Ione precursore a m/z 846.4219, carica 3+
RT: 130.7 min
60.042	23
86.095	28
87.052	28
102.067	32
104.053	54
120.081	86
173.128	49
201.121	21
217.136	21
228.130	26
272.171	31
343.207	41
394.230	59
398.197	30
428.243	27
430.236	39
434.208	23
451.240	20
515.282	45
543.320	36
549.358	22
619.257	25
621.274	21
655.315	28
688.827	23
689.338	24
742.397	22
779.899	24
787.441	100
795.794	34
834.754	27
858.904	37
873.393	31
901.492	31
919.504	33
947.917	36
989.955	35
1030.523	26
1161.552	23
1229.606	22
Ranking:
#1 SLSQVLNLMDQFMENPFLSAPR (confidence 99%)
Modifications: none; Error: -0.6 ppm; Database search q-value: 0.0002; Neutral mass: 2536.244 Da
Fragment assignments:
60.042	23 unassigned
86.095	28 immonium L/I
87.052	28 unassigned
102.067	32 unassigned
104.053	54 immonium M
120.081	86 immonium F
173.128	49 a2
201.121	21 b2
217.136	21 unassigned
228.130	26 int. QV
272.171	31 y2
343.207	41 y3
394.230	59 y7++
398.197	30 b4-H2O
428.243	27 unassigned
430.236	39 y4
434.208	23 unassigned
451.240	20 y8++
515.282	45 b5
543.320	36 y5
549.358	22 unassigned
619.257	25 unassigned
621.274	21 unassigned
655.315	28 unassigned
688.827	23 unassigned
689.338	24 unassigned
742.397	22 b7
779.899	24 unassigned
787.441	100 y7
795.794	34 unassigned
834.754	27 unassigned
858.904	37 unassigned
873.393	31 unassigned
901.492	31 y8
919.504	33 unassigned
947.917	36 unassigned
989.955	35 unassigned
1030.523	26 y9
1161.552	23 y10
1229.606	22 b11

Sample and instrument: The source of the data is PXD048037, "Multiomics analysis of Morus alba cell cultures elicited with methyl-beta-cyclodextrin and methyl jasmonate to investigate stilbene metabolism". Organism: Morus alba. The sample: material: suspension culture cells; extract: total protein, phenol extraction, tryptic digest; time: 72 h. Proteins were proteolysed with trypsin. The fragmentation method was CID, and the measurements were made on 6550 iFunnel Q-TOF LC/MS.